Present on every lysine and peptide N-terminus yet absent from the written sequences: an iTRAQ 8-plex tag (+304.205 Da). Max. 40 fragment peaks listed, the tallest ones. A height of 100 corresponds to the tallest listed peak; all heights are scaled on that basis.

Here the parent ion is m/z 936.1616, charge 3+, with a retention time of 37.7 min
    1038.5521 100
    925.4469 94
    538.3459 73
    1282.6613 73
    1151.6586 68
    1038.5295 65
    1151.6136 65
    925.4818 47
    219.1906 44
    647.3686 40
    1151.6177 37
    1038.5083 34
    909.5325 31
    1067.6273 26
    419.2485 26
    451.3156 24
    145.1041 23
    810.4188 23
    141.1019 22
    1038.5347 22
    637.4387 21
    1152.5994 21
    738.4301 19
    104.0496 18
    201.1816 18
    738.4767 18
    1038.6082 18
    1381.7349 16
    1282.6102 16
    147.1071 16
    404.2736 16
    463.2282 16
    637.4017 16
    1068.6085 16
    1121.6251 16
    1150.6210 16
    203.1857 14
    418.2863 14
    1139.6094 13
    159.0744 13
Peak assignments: 451.3156: y1 +K | 538.3459: y2 +S | 738.4767: y4 +TV | 909.5325: y6 +GN | 419.2485: b1 +N | 647.3686: b3 +LD | 810.4188: b4 +Y | 925.4469: b5 +D | 1038.5347: b6 +L | 1151.6177: b7 +L | 1282.6613: b8 +M | 1381.7349: b9 +V | 1121.6251: y9-NH3 | 104.0496: immonium M
Ranking:
1. NLDYDLLMVDTAAGTGNTVSK, 99%
Formula: C107[13C]14H200N30[15N]2O41S; Calculated monoisotopic mass: 2805.4680 Da; Matched intensity: 40%; Cleavages seen: 12 of 20; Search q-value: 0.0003; Organism: Thermococcus eurythermalis; Residues whose order the peaks leave open: L2-D3, D10-T15, G16-N17, T18-V19

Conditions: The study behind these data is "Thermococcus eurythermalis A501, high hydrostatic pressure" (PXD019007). The sample derives from Thermococcus eurythermalis. Quantitative proteomics of the hyperthermophilic, piezophilic archaeon Thermococcus eurythermalis A501 under extreme stresses, here high hydrostatic pressure. Cells grown at 40 MPa (at 85°C and 95°C) were compared with the optimal condition (85°C, pH 7, 2.3% NaCl, 10 MPa), using quadruplicate cultures and 8-plex iTRAQ labelling. The peptides come from proteins digested with trypsin. Instrument = TripleTOF 5600.